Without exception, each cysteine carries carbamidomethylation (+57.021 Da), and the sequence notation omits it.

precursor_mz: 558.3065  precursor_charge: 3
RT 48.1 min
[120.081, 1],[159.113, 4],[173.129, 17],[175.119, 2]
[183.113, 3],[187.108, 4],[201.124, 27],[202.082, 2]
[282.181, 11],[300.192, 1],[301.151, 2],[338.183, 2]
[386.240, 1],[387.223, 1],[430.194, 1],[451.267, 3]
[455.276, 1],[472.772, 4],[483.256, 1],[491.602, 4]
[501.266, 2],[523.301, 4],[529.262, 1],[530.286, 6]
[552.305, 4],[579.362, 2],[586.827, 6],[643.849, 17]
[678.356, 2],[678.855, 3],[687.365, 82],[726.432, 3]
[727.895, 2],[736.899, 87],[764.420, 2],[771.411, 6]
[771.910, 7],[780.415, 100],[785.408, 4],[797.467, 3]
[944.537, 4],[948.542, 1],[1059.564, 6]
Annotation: y1 (175.119) | y2 (338.183) | y3 (451.267) | y4 (579.362) | y5 (726.432) | y6 (797.467) | y7 (944.537) | y7 2+ (472.772) | y8 (1059.564) | y8 2+ (530.286) | y9 2+ (586.827) | y10 2+ (643.849) | y11 2+ (687.365) | y12 2+ (736.899) | y12 3+ (491.602) | y13 2+ (780.415) | b2 (201.124) | b3 (300.192) | b4 (387.223) | b5 (501.266) | y11-H2O 2+ (678.356) | y11-NH3 2+ (678.855) | y12-H2O 2+ (727.895) | y13-H2O 2+ (771.411) | b2-H2O (183.113) | b3-H2O (282.181) | b5-H2O (483.256) | a2 (173.129) | prec-H2O 3+ (552.305) | internal SV-CO (159.113) | internal SV (187.108) | internal SN (202.082) | internal VSN (301.151) | internal SNID (430.194) | imm(F) (120.081) | y13-H2O 2+ M+1 (771.910)
Potential peptides:
1. ISVSNIDFAFKLYR [0.99]
Mods: none
Formula: C79H121N19O21
Theoretical neutral mass: 1671.8984 Da
Precursor mass error: -0.5 ppm
Intensity explained: 97%
Bonds covered: 13 of 13

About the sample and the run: Conditions of this sample: run type: standard. Fragmentation used: HCD. The peptides are synthetic standards.